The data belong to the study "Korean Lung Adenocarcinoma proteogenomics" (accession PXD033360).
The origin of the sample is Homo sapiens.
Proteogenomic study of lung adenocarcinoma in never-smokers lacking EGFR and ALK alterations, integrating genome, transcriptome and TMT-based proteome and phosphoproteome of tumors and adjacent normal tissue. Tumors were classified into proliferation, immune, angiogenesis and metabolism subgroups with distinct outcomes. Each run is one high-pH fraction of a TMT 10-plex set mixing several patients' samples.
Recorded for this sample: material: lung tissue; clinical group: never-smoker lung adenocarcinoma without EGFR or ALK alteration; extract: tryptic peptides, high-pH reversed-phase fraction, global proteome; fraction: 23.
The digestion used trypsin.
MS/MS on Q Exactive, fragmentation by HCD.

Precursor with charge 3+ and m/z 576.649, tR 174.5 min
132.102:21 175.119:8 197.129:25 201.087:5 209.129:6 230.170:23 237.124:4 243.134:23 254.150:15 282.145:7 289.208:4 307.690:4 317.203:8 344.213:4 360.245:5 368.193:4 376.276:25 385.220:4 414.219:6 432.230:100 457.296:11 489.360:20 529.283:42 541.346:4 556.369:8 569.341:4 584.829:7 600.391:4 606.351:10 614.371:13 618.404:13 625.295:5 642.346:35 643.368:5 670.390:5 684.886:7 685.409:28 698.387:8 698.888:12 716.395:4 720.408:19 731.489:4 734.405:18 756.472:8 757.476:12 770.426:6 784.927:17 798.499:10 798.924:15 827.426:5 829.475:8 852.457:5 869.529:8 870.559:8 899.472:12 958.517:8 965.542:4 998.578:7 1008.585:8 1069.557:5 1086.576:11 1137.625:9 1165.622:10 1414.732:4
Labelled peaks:
mz,ion
132.102,y1 +I
716.395,y6
829.475,y7 +I
958.517,y8 +E
1086.576,y9 +Q
317.203,b1 +(tmt)-S
432.230,b2 +D
529.283,b3 +P
770.426,b5 +IQ
899.472,b6 +E
584.829,b8++ +IR
642.346,b9++ +D
698.888,b10++ +L
734.405,b11++ +A
798.924,b12++ +E
243.134,y2-H2O
698.387,y6-H2O
1069.557,y9-NH3
414.219,b2-H2O
289.208,a1
201.087,internal AE
385.220,internal IRD
230.170,cleaved tag
Candidates:
1) (tmt)-SDPIQEIRDLAEI (very high)
Modifications: a TMT 6/10/11-plex tag on the N-terminus
Intensity explained: 50%
Bond coverage: 12 of 12
Protein match: Endoplasmic reticulum resident protein 44 (ERP44, Q9BS26)
Species: Homo sapiens
Observed mass: 1726.925 Da
Peptide ends: one end was not made by the enzyme
Order not fixed by the main ion series: none